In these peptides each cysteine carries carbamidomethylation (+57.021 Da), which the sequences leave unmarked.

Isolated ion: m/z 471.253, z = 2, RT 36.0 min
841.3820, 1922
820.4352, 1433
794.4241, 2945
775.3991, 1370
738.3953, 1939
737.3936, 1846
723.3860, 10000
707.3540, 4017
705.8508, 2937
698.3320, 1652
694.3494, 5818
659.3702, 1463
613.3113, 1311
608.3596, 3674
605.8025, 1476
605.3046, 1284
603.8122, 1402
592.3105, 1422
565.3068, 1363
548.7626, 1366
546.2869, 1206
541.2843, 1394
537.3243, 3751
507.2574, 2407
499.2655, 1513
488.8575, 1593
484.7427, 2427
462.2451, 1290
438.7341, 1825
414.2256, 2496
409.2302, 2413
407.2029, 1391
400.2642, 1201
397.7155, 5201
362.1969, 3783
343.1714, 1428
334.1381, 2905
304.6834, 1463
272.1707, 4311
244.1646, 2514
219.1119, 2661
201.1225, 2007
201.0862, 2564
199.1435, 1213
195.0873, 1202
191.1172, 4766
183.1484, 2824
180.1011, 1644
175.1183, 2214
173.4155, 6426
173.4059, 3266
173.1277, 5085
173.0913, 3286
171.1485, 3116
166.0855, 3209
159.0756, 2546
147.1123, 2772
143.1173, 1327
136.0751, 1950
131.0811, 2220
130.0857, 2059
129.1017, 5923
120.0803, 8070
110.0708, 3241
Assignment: FADAHRPK [very strong]
Modified residues: none; Molecular formula: C42H64N14O11; Calculated mass: 940.4879 Da; Matched intensity: 40%; Species: Homo sapiens; Specificity: one end was not made by the enzyme; Order taken from the database: none
Fragment matches:
841.3820, 1922 n/a
820.4352, 1433 n/a
794.4241, 2945 y7
775.3991, 1370 n/a
738.3953, 1939 n/a
737.3936, 1846 n/a
723.3860, 10000 y6
707.3540, 4017 n/a
705.8508, 2937 n/a
698.3320, 1652 b6
694.3494, 5818 n/a
659.3702, 1463 n/a
613.3113, 1311 n/a
608.3596, 3674 y5
605.8025, 1476 n/a
605.3046, 1284 n/a
603.8122, 1402 n/a
592.3105, 1422 n/a
565.3068, 1363 n/a
548.7626, 1366 n/a
546.2869, 1206 n/a
541.2843, 1394 n/a
537.3243, 3751 y4
507.2574, 2407 n/a
499.2655, 1513 n/a
488.8575, 1593 n/a
484.7427, 2427 n/a
462.2451, 1290 p-H2O^2+
438.7341, 1825 n/a
414.2256, 2496 n/a
409.2302, 2413 n/a
407.2029, 1391 n/a
400.2642, 1201 y3
397.7155, 5201 y7^2+
362.1969, 3783 y6^2+
343.1714, 1428 n/a
334.1381, 2905 b3
304.6834, 1463 y5^2+
272.1707, 4311 n/a
244.1646, 2514 y2
219.1119, 2661 b2
201.1225, 2007 n/a
201.0862, 2564 n/a
199.1435, 1213 n/a
195.0873, 1202 n/a
191.1172, 4766 a2
183.1484, 2824 n/a
180.1011, 1644 n/a
175.1183, 2214 n/a
173.4155, 6426 n/a
173.4059, 3266 n/a
173.1277, 5085 n/a
173.0913, 3286 n/a
171.1485, 3116 n/a
166.0855, 3209 n/a
159.0756, 2546 n/a
147.1123, 2772 y1
143.1173, 1327 n/a
136.0751, 1950 n/a
131.0811, 2220 n/a
130.0857, 2059 y1-NH3
129.1017, 5923 y1-H2O
120.0803, 8070 Imm-F
110.0708, 3241 Imm-H

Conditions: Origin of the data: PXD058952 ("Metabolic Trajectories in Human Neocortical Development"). Taxon: Homo sapiens. Digestion enzyme: trypsin. Spectra were acquired by HCD fragmentation; the instrument was Orbitrap Fusion.